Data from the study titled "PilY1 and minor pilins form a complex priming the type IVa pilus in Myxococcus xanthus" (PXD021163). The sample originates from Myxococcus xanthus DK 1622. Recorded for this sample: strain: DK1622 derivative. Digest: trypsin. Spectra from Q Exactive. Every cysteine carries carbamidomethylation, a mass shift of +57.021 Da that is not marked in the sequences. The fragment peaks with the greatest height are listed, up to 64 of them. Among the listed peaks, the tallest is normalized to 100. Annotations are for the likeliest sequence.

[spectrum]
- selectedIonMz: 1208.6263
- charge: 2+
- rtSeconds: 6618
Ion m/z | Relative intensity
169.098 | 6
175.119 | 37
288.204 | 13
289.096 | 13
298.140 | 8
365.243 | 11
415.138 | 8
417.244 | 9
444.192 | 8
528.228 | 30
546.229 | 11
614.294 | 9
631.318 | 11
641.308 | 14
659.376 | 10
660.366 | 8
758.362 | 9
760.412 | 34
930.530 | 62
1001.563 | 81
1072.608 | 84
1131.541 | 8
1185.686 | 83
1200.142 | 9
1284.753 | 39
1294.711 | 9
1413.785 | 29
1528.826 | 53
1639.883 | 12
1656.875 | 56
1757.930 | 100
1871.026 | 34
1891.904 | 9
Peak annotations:
y1 +R 175.119
y2 +L 288.204
y3 +E 417.244
y5 +LE 659.376
y6 +T 760.412
y8 +GL 930.530
y9 +A 1001.563
y10 +A 1072.608
y11 +L 1185.686
y12 +V 1284.753
y13 +E 1413.785
y14 +D 1528.826
y15 +Q 1656.875
y16 +T 1757.930
y17 +L 1871.026
b6 546.229
y15-NH3 1639.883
b6-H2O 528.228
b7-H2O 641.308
int CGA 289.096
Best match: GLSCGALTQDEVLAAGLTLEELR
P(correct): 99%
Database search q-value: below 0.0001; Protein's organism: Myxococcus xanthus; Neutral mass: 2415.238 Da; Order not shown by the fragments: G1-A6, G16-L17, L19-E20